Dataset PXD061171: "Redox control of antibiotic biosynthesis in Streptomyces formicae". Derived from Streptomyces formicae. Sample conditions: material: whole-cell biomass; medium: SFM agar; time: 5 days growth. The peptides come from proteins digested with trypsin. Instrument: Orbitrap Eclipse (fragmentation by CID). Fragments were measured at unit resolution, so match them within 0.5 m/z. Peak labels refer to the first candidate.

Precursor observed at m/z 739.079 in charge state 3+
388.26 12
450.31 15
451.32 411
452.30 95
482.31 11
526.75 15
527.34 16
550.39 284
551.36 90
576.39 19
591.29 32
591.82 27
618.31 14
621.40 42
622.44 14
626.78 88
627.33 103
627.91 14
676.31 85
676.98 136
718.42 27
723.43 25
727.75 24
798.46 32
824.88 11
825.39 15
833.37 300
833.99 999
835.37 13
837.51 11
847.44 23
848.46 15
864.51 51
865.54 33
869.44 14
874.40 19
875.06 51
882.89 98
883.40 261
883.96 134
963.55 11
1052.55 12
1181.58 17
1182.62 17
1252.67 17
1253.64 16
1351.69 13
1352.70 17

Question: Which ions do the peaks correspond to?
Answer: 451.32 y1 +K[TMTpro]; 550.39 y2 +V; 621.40 y3 +A; 864.51 y5 +EN; 723.43 b4; 1052.55 b8; 1181.58 b9 +E; 591.29 b9++; 1252.67 b10 +A; 627.33 b10++; 1351.69 b11 +V; 676.31 b11++; 833.37 b14++ +ENA; 883.40 b15++ +V; 718.42 y4-NH3; 847.44 y5-NH3; 452.30 y1 13C; 551.36 y2 13C; 622.44 y3 13C; 848.46 y5-NH3 13C; 865.54 y5 13C; 1253.64 b10 13C

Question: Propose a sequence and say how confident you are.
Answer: [TMTpro]-SALFNSGAEAVENAVK[TMTpro] - 99%

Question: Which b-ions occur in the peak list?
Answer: b4, b8, b9, b10, b11, b14 and b15.